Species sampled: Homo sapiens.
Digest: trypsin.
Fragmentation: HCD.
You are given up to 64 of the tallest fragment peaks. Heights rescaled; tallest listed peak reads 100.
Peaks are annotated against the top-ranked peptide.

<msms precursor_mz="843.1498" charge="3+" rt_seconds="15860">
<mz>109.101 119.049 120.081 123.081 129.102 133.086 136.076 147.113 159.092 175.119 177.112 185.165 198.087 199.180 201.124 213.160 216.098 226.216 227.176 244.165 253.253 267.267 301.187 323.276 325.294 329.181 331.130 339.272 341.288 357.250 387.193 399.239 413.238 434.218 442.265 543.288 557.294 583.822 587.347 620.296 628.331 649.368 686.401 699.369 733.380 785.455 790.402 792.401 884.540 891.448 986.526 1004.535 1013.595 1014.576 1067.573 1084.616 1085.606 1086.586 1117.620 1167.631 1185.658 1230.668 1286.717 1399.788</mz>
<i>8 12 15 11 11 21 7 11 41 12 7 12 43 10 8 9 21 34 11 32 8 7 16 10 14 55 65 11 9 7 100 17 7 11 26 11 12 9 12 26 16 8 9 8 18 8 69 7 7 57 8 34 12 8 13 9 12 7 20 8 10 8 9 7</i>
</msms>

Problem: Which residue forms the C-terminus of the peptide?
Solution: Arginine [R].

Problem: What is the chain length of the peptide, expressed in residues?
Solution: Residue count: 21.

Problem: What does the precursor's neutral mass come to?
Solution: That works out to 2526.428 Da: (m/z − 1.00728) × 3.

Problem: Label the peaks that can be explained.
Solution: 175.119 (y1 +R) | 434.218 (y3 +QM) | 620.296 (y4 +W) | 733.380 (y5 +I) | 790.402 (y6 +G) | 891.448 (y7 +T) | 1004.535 (y8 +L) | 1117.620 (y9 +I) | 213.160 (b2 +VL) | 399.239 (b3 +W) | 387.193 (y6-17(2+)) | 986.526 (y8-18) | 1067.573 (b9-18) | 185.165 (a2) | 329.181 (int QTV) | 442.265 (int QTVI) | 159.092 (imm W)

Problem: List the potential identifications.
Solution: VLWWSIAQTVILILTGIWQMR
Chance of being right: 99%

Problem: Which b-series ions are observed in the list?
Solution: b2 and b3.

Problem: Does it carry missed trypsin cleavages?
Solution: Zero.

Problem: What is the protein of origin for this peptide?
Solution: Transmembrane emp24 domain-containing protein 4 (TMED4, Q7Z7H5), residues 195 to 215.